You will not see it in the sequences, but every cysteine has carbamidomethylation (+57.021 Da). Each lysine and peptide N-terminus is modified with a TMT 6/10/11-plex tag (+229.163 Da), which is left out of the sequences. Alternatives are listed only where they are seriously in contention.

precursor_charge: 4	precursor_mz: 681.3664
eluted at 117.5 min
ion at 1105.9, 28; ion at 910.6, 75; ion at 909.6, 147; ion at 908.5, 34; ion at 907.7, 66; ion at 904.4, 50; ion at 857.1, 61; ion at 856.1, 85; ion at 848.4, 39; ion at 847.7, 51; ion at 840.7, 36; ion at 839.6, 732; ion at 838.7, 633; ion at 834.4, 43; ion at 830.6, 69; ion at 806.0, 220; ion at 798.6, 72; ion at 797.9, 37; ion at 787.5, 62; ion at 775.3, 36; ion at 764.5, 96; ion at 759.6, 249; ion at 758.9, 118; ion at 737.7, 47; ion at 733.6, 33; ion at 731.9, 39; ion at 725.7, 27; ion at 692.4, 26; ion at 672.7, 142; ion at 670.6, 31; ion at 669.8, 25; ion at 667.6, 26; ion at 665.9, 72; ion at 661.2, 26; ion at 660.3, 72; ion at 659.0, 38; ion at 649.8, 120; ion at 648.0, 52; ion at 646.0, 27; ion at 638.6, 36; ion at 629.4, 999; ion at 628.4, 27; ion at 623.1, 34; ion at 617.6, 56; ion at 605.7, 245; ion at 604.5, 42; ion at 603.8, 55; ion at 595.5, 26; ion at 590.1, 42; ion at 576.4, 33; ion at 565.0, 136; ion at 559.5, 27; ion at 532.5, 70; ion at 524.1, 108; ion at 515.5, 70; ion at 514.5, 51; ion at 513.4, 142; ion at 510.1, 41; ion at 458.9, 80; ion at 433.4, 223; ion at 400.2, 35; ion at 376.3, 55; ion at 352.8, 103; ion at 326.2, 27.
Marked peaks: 376.3 = y1 +K, 433.4 = y2 +G, 352.8 = y4^2 +RD, 565.0 = y8^2, 758.9 = y11^2 +CVE, 605.7 = y13^3 +HC, 400.2 = b2 +GI, 513.4 = b3 +I, 909.6 = b7, 524.1 = b8^2 +H, 733.6 = b11^2 +CCV, 764.5 = b18^3, 629.4 = y14^3 or y9^2, 514.5 = b3+i, 910.6 = b7+i
Candidates, best first:
- GIIPLDAHCCVEVLPDRDGK 0.99
Modified residues: only the fixed ones; Chemical formula: C112[13C]8H198N30[15N]2O35S2; Monoisotopic mass: 2721.4348 Da; Share of listed intensity explained: 39%; Species: Homo sapiens; Observed mass: 2721.436 Da; Residues the ladder does not order: G1-I2, P4-A7, C10-V11, V13-D16, R17-D18

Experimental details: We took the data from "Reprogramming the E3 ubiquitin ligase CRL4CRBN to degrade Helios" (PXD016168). Sample source (organism): Homo sapiens. Experimental condition: run type: fraction series; strain: Jurkat; material: cells; health: T-cell acute lymphoblastic leukemia cell line; time: 4 hours; tmt channels: vehicle (DMSO) x3, ALV1 1 µM, ALV2 1 µM; fraction: 24. Digestion: trypsin. Which instrument and fragmentation? Orbitrap Fusion Lumos and CID. Low-resolution MS/MS; allow 0.5 m/z on fragment masses.